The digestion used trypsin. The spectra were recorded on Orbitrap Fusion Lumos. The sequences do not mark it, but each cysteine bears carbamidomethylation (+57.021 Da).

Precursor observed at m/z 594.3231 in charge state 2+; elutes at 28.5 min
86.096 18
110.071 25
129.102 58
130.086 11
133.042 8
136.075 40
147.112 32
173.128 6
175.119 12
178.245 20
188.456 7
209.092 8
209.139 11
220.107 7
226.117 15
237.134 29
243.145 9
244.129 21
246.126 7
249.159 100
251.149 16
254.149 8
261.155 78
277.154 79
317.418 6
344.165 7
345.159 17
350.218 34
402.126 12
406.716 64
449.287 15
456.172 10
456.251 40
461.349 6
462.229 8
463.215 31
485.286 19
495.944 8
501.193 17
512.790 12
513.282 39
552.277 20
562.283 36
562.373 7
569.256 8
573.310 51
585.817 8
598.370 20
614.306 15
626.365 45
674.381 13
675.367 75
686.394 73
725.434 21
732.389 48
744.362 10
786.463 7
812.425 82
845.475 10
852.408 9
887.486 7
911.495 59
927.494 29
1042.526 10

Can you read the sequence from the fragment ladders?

The precursor is at m/z 594.3231, its charge is 2+, and its neutral mass is 1186.632 Da.

Here is the y series, read from the C-terminus and starting from water plus a proton (19.018):
y1 147.112: +128.094 = K
y2 261.155: +114.043 = N
y4 463.215: +202.060 = possibly A + M, or D + S (order not shown)
y5 562.283: +99.068 = V
y6 675.367: +113.084 = L/I
y7 812.425: +137.058 = H
y8 911.495: +99.070 = V
Gap between the last y ion and the whole peptide (MH+): 276.14 = possibly L/I + Y (order not shown)

b fragments, read from the N-terminus, starting with one proton (1.007):
b2 277.154: +276.147 = possibly L/I + Y (order not shown)
b4 513.282: +236.128 = possibly H + V (order not shown)
b5 626.365: +113.083 = L/I
b6 725.434: +99.069 = V
b8 927.494: +202.060 = possibly A + M, or D + S (order not shown)
Subtracting water and the last b ion from MH+: 242.13 = possibly E + L/I, or K + N (order not shown)

From these steps alone: [276.147]VHLV[202.060]NK. L stands for leucine or isoleucine, which have the same mass.

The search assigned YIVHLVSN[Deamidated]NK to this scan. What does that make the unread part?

The gap of 276.147 is YI, calculated 276.147.
The gap of 202.060 is SN[Deamidated], calculated 202.059.
Total: 1186.635 Da calculated, 1186.632 Da from the precursor.

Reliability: very strong
Assignments: 249.16 -> a2; 812.43 -> y7; 277.15 -> b2; 261.16 -> y2; 675.37 -> y6; 406.72 -> y7++; 911.50 -> y8; 129.10 -> y1-H2O; 626.37 -> b5; 136.08 -> imm. Y; 456.25 -> y8++; 513.28 -> b4; 562.28 -> y5; 350.22 -> IVH internal; 147.11 -> y1; 463.22 -> y4; 237.13 -> VH internal; 927.49 -> b8; 110.07 -> imm. H; 725.43 -> b6; 244.13 -> y2-NH3; 598.37 -> a5; 485.29 -> a4; 86.10 -> imm. L/I; 251.15 -> HL internal; 449.29 -> VHLV internal; 512.79 -> y9++; 209.14 -> VH-CO internal; 130.09 -> y1-NH3; 243.15 -> y2-H2O; 585.82 -> precursor-NH3++